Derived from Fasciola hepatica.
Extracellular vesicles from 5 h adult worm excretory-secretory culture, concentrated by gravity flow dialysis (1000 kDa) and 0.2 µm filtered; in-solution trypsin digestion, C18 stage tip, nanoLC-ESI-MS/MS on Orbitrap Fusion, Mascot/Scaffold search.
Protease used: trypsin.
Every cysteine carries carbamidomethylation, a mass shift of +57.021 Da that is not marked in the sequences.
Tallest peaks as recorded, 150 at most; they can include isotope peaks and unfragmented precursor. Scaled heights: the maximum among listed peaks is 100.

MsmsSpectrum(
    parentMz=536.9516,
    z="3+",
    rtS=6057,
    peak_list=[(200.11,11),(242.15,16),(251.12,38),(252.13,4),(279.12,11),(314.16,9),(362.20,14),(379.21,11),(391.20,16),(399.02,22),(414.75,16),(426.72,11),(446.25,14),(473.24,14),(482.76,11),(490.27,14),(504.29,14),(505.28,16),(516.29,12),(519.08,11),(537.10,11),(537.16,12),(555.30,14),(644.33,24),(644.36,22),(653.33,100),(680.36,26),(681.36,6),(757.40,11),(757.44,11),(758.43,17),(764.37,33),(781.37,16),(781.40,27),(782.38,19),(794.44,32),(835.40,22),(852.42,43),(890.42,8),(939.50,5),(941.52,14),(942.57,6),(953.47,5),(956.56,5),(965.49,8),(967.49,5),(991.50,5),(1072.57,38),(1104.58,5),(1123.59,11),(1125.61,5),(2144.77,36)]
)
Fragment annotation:
y3 +QSK 362.20
y4 +Q 490.27
y5 +Y 653.33
y6 +Q 781.37
y6²⁺ 391.20
y7 +A 852.42
y7²⁺ 426.72
y8 +L 965.49
y10 +SA 1123.59
b2 +IQ 242.15
b7 757.44
y4-NH3 473.24
y6-NH3 764.37
y7-NH3 835.40
b5-H2O 555.30
b9-NH3 939.50
Peptide call: IQLMSALAQYQQSK
Match confidence: 0.99
Modified residues: none
Elemental formula: C70H117N19O22S
Mass error: -0.7 ppm
Cleavages seen: 8 of 13
Protein match: Programmed cell death 6-interacting protein (D915_006038, A0A4E0RX62)
Position in protein: 181-194
Protein's organism: Fasciola hepatica
Neutral mass: 1607.833 Da